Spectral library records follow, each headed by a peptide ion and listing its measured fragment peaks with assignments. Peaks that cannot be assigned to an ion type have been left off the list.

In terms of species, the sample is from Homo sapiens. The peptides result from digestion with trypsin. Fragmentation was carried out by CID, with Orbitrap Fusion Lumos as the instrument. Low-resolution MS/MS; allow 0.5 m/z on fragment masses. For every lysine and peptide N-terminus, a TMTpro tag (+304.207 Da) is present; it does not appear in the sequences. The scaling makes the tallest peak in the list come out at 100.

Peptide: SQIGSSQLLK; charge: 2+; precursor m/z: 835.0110
392.1,"15" <b1>|451.3,"100" <y1>|452.2,"22" <y1 M+1>|492.3,"5" <a2>
502.2,"7" <b2-H2O>|520.2,"35" <b2>|521.2,"12" <b2 M+1>|564.3,"39" <y2>
605.3,"12" <a3>|633.3,"38" <b3>|634.3,"19" <b3 M+1>|677.4,"22" <y3>
690.3,"16" <b4>|777.4,"14" <b5>|864.3,"8" <b6>|892.4,"12" <y5>
975.5,"6" <b7-NH3>|979.5,"7" <y6>|992.4,"16" <b7>|1036.5,"31" <y7>
1105.5,"17" <b8>|1149.5,"10" <y8>|1218.5,"26" <b9>
Match confidence: 99%

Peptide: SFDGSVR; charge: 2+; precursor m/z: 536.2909
392.1,"3" <b1>|401.1,"2" <y4-NH3>|418.1,"100" <y4>|419.0,"5" <y4 M+1>
515.1,"7" <y5-H2O>|521.3,"5" <b2-H2O>|527.1,"17" <p-H2O++>|654.2,"95" <b3>
655.3,"4" <b3 M+1>|680.2,"3" <y6>|711.3,"2" <b4>|780.3,"4" <b5-H2O>
798.3,"10" <b5>|879.3,"3" <b6-H2O>|897.4,"12" <b6>|898.4,"2" <b6 M+1>
Match confidence: 95%